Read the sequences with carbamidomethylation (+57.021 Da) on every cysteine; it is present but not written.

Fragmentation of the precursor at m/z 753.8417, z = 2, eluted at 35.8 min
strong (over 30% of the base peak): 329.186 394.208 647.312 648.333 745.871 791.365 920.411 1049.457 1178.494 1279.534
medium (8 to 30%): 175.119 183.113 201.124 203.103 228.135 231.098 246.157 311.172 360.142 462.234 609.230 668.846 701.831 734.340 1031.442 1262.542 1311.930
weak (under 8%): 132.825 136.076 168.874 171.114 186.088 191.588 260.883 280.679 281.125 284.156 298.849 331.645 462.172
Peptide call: GAVTEEEGSGQSEAR
Match confidence: 0.99
Next best: -
Modified residues: none
Calculated mass: 1505.6594 Da
Precursor error: +6.3 ppm
Organism: Homo sapiens
Precursor neutral mass: 1505.669 Da
Residues whose order the peaks leave open: G1-V3, G10-Q11, S12-E13
Peak assignments:
  171.114 internal AV
  175.119 y1+
  183.113 internal VT-H2O
  186.088 internal GQ
  201.124 internal VT
  203.103 internal TE-CO
  228.135 b3+
  231.098 internal TE
  246.157 y2+
  311.172 b4-H2O+
  329.186 b4+
  360.142 internal TEE
  462.234 y4+
  647.312 y6+
  734.340 y7+
  791.365 y8+
  920.411 y9+
  1031.442 y10-H2O+
  1049.457 y10+
  1178.494 y11+
  1279.534 y12+

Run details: Organism(s): Homo sapiens. The peptide ions were fragmented by HCD.